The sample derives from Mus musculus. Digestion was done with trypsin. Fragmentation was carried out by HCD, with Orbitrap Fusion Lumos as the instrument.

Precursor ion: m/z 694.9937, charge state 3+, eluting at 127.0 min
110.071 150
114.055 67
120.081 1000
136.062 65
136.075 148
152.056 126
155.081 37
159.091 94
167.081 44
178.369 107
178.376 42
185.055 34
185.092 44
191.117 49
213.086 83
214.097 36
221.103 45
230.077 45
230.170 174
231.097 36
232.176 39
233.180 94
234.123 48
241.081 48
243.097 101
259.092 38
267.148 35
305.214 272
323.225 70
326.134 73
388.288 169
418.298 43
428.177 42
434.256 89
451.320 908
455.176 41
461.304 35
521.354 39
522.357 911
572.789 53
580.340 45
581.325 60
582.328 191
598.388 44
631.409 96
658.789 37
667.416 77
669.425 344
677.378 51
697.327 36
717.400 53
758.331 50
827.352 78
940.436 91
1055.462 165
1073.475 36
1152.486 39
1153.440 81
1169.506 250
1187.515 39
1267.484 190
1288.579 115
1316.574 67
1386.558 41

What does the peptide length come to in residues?
It has 14 residues.

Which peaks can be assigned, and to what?
451.320 y1+ | 522.357 y2+ | 669.425 y3+ | 114.055 b1+ | 243.097 b2+ | 758.331 b6+ | 1153.440 b9+ | 1267.484 b10+ | 326.134 b3-H2O+ | 455.176 b4-H2O+ | 827.352 b7-H3PO4+ | 940.436 b8-H3PO4+ | 1055.462 b9-H3PO4+ | 1169.506 b10-H3PO4+ | 1316.574 b11-H3PO4+ | 658.789 b11-H3PO4++ | 213.086 ET-H2O internal | 230.077 DN internal | 231.097 ET internal | 241.081 EE-H2O internal | 259.092 EE internal | 120.081 F immonium | 305.214 cleaved tag

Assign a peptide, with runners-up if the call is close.
[Acetyl]-AETEERS[Phospho]LDNFFAK[TMTpro], probability 0.85; or [Acetyl]-AET[Phospho]EERSLDNFFAK[TMTpro], probability 0.15

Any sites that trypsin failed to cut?
Missed cleavages: 1; C-terminal to R6.

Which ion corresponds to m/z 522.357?
The peak at m/z 522.357 belongs to y2+, i.e. the last 2 residues (AK), charge 1+.

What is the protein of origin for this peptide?
Protein CDV3 (Cdv3, Q4VAA2), residues 2 to 15.

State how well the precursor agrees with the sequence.
Since the calculated m/z is 694.9950, the error works out to -1.9 ppm.